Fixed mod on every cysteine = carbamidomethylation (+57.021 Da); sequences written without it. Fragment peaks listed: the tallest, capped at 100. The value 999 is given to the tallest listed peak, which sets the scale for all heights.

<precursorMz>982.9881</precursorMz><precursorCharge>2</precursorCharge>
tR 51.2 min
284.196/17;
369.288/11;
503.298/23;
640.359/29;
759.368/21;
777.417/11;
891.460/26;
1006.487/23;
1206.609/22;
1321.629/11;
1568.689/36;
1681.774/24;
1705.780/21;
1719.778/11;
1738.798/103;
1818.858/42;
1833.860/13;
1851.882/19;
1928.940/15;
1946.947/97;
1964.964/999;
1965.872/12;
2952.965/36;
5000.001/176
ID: LIGLSCDSLDNHHGWIK
Assignment confidence: low
Lower-ranked matches: LIGLSCDSIDNHHGWIK (low)
I/L variants: identical fragment masses.
Peak annotations, taking the likeliest candidate: 284.196 -> b3 | 503.298 -> y4 | 640.359 -> y5 | 759.368 -> b7 | 777.417 -> y6 | 891.460 -> y7 | 1006.487 -> y8 | 1206.609 -> y10 | 1321.629 -> y11 | 1568.689 -> y13 | 1681.774 -> y14 | 1705.780 -> b15 | 1738.798 -> y15 | 1818.858 -> b16 | 1833.860 -> y16-H2O | 1851.882 -> y16 | 1964.964 -> prec

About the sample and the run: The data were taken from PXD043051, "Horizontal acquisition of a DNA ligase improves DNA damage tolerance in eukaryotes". Sample species: Adineta vaga. The sample: material: whole animal soluble protein extract. Digestion was done with trypsin. Note that the instrument was timsTOF Pro.